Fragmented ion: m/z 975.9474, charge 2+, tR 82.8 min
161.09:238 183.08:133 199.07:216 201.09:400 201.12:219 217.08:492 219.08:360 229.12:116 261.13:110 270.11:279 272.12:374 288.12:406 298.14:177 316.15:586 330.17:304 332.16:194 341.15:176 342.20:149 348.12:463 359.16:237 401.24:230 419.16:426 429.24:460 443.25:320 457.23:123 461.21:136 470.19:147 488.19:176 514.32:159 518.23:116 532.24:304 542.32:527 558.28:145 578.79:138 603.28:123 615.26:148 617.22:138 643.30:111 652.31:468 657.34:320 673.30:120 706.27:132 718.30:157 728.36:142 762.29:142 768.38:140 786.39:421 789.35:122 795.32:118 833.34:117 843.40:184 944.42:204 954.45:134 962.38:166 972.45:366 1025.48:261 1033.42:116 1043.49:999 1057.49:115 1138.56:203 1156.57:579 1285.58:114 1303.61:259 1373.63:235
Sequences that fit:
  VTDLLDEGEAIM[Oxidation]AEASEAA, probability 99%
Mods: oxidation on M12
Calculated monoisotopic mass: 1949.8776 Da
Backbone bonds with an ion: 12 of 18
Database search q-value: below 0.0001
Protein's organism: Sordaria macrospora
Precursor neutral mass: 1949.880 Da
Stretches of unproven order: V1-T2, A13-E17
Matched peaks: {"161.09": "y2", "183.08": "int EA-H2O", "199.07": "int TD-H2O", "201.09": "int EA", "201.12": "b2", "217.08": "int TD", "219.08": "int M[Oxidation]A", "229.12": "int DL", "261.13": "int IM[Oxidation]", "270.11": "int EAS-H2O", "272.12": "y3-H2O", "288.12": "int EAS", "298.14": "b3-H2O", "316.15": "b3", "330.17": "int TDL", "332.16": "int AIM[Oxidation]", "342.20": "int DLL", "348.12": "int M[Oxidation]AE", "359.16": "y4-H2O", "401.24": "a4", "419.16": "int M[Oxidation]AEA", "429.24": "b4", "443.25": "int TDLL", "457.23": "int DLLD", "461.21": "int EAIM[Oxidation]", "514.32": "a5", "542.32": "b5", "657.34": "b6", "768.38": "b7-H2O", "786.39": "b7", "795.32": "y8", "843.40": "b8", "972.45": "b9", "1025.48": "b10-H2O", "1043.49": "b10", "1138.56": "b11-H2O", "1156.57": "b11", "1303.61": "b12"}

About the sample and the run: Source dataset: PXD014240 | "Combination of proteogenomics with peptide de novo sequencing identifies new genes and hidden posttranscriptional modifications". organism=Sordaria macrospora. Sample conditions: strain: R19027 (wild type); genotype: wild type; genome: PRJNA391581; material: mycelium; time: 7 days; medium: BMM liquid medium; method: trypsin digestion, pH 8. The sample was digested using trypsin.